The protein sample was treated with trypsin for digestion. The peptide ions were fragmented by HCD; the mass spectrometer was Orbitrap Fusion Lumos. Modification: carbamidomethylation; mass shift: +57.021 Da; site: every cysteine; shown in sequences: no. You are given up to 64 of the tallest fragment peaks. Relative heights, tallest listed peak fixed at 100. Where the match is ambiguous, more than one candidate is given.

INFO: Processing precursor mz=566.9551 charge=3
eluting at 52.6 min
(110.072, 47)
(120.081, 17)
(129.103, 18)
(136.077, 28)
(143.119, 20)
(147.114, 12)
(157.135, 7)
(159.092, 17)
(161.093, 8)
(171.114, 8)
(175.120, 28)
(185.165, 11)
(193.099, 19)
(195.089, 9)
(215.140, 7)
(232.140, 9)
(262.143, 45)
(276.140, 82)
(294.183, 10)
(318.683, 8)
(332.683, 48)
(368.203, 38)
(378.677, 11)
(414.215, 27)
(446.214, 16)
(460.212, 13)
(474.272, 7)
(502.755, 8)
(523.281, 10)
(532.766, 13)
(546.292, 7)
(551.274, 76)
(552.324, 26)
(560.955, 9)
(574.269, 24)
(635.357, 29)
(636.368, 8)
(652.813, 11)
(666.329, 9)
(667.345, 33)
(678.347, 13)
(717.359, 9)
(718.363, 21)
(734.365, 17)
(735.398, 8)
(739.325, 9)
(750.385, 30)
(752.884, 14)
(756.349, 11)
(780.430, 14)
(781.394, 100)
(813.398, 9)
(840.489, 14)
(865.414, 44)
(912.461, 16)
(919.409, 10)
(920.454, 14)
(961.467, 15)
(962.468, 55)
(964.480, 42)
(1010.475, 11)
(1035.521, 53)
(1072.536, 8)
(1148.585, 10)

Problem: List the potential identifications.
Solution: HGFRQ(deam)EYLDTLYR
Probability correct: 85%

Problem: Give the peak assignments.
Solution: 175.120 (y1); 552.324 (y4); 667.345 (y5); 780.430 (y6); 1072.536 (y8); 752.884 (y11(2+)); 781.394 (y12(2+)); 195.089 (b2); 756.349 (b6); 378.677 (b6(2+)); 919.409 (b7); 460.212 (b7(2+)); 574.269 (b9(2+)); 739.325 (b6-17); 560.955 (precursor-18(3+)); 110.072 (immonium H); 120.081 (immonium F); 136.077 (immonium Y)

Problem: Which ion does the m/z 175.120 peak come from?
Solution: m/z 175.120 = y1; the last residue (R), charge 1+.